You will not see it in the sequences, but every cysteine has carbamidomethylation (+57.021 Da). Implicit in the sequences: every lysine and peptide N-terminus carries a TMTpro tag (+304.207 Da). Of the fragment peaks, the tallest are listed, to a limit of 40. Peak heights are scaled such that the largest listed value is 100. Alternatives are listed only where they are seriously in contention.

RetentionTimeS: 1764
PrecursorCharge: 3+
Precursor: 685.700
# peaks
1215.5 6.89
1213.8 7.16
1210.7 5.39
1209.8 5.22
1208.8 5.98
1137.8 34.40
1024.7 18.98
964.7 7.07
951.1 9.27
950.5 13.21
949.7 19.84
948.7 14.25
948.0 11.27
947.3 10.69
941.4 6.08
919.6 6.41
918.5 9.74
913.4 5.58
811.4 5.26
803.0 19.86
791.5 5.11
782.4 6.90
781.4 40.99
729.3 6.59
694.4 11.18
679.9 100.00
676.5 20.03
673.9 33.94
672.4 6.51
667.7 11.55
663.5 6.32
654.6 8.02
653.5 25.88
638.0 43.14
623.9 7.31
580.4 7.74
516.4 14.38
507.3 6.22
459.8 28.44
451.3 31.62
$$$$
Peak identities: y1+ = 451.3 | y5++ = 459.8 | y6-H2O++ = 507.3 | y6++ = 516.4 | y2+ = 580.4 | b9++ = 638.0 | b10-H2O++ = 672.4 | parent-H2O+++ = 679.9 | y3+ = 694.4 | y4+ = 781.4 | y4+ M+1 = 782.4 | y12++ = 811.4 | y5+ = 918.5 | y5+ M+1 = 919.6 | b8+ = 1137.8
Assignment: EVSSSTELHSNEK
Confidence: 99%
Other candidates: nothing close
Mods: only the fixed ones
Intensity explained: 55%
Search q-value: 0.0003
Neutral mass: 2054.078 Da
Order not fixed by the main ion series: V2-E7

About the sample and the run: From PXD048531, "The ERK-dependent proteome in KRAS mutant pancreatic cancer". Sample source (organism): Homo sapiens. Sample conditions: material: cultured cells; health: pancreatic ductal adenocarcinoma (KRAS mutant); extract: total peptides (global proteome); multiplexed conditions: SCH772984 1 uM vs vehicle (DMSO), 1 h and 24 h; fraction: 8. Cleaved with trypsin. Fragment spectra were generated by CID and measured on Orbitrap Fusion Lumos. Fragments were measured at unit resolution, so match them within 0.5 m/z.